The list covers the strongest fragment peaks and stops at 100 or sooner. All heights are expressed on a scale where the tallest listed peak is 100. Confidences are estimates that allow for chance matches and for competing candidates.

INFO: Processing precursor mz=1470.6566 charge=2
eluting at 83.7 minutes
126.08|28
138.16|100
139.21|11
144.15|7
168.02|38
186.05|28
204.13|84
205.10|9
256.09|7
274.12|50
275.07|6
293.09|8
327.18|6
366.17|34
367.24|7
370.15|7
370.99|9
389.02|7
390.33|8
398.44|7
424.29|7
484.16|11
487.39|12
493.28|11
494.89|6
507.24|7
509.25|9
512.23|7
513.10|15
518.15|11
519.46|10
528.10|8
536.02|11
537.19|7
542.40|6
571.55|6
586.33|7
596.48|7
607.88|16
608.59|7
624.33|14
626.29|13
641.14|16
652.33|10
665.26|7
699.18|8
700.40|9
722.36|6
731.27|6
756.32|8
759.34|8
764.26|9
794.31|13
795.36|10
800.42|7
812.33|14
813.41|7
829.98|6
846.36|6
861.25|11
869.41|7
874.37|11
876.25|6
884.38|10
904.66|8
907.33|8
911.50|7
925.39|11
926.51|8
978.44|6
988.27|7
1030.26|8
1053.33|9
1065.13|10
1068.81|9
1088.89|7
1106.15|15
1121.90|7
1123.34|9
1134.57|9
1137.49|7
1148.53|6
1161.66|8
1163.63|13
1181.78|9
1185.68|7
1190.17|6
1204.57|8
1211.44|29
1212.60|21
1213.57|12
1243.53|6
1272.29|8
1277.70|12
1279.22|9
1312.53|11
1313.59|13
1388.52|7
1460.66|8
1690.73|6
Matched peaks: y4 = 512.23, y5 = 641.14, y6 = 756.32, y7 = 884.38, y10 = 1211.44, y11 = 1312.53, y17++ = 1065.13, b3 = 389.02, b4 = 536.02, b5 = 699.18, b6 = 812.33, b7 = 925.39, b3-H2O = 370.99, b4-H2O = 518.15, b6-H2O = 794.31, b7-H2O = 907.33, a2 = 274.12, b6 isotope = 813.41, b7 isotope = 926.51, y10 isotope = 1212.60
Peptide call: DWSFYLLYYTEFTPTEKDEYACR, very strong, 99%
Calculated mass: 2939.3000 Da | Mass error: -0.5 ppm | Intensity explained: 22% | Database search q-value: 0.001

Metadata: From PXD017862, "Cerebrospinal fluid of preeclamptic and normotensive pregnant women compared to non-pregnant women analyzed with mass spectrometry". Sample species: Homo sapiens. The sample: material: cerebrospinal fluid. Enzyme: trypsin. Spectra from Orbitrap Fusion Lumos, fragmentation method HCD. Fragments were measured at unit resolution, so match them within 0.5 m/z.